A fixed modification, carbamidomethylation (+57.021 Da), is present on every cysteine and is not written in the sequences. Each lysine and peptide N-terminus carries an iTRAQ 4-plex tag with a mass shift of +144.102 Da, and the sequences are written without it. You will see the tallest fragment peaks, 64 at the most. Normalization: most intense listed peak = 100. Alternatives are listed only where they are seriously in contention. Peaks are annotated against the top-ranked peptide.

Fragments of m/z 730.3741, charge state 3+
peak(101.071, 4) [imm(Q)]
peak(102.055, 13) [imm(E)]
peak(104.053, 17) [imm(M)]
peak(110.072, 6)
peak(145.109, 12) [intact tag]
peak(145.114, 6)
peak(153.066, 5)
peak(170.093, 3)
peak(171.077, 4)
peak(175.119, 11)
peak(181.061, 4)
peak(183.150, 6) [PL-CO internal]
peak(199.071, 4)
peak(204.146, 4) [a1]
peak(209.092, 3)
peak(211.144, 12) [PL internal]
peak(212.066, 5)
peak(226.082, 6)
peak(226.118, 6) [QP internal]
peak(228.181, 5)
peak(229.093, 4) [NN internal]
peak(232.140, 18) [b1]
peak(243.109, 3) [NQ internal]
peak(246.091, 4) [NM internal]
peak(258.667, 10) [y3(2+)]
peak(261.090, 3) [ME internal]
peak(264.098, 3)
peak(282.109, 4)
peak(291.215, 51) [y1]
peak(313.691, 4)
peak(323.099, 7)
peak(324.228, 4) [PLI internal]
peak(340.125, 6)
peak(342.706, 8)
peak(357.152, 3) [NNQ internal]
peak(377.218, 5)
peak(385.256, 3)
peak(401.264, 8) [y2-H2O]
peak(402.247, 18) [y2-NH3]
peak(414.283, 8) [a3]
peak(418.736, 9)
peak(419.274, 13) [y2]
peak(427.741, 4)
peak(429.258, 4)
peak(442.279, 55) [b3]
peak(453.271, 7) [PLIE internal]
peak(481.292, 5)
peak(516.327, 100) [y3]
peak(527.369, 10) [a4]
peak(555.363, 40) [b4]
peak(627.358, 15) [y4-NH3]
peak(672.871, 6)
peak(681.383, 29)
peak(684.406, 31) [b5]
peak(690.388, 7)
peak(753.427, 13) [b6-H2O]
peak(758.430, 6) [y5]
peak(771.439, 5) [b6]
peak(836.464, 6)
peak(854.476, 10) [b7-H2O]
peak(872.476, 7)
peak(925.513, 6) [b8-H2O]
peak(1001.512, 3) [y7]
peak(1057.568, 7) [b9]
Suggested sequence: SPLIESTANMENNQPQK
Confidence in the match: 99%
Elemental formula: C86[13C]6H153N25[15N]2O32S
Monoisotopic mass: 2188.1038 Da
Error: -1.5 ppm
Bond coverage: 11 of 16
Source protein: Protein phosphatase 1 regulatory subunit 12A (Ppp1r12a, Q9DBR7)
Residues the ladder does not order: P2-L3, T7-N9, E11-N12, N13-Q14

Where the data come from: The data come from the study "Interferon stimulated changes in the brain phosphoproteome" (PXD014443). The sample analysed here came from Mus musculus. Urea/thiourea lysis, reduction/alkylation, trypsin digestion, 4-plex iTRAQ labelling, phosphopeptide enrichment into single, multi and non-phosphorylated pools, offline HILIC fractionation (10 fractions), DDA on Q Exactive Plus. Conditions of this sample: material: primary astrocytes; extract: singly phosphorylated peptides; fraction: 2. Enzyme: trypsin.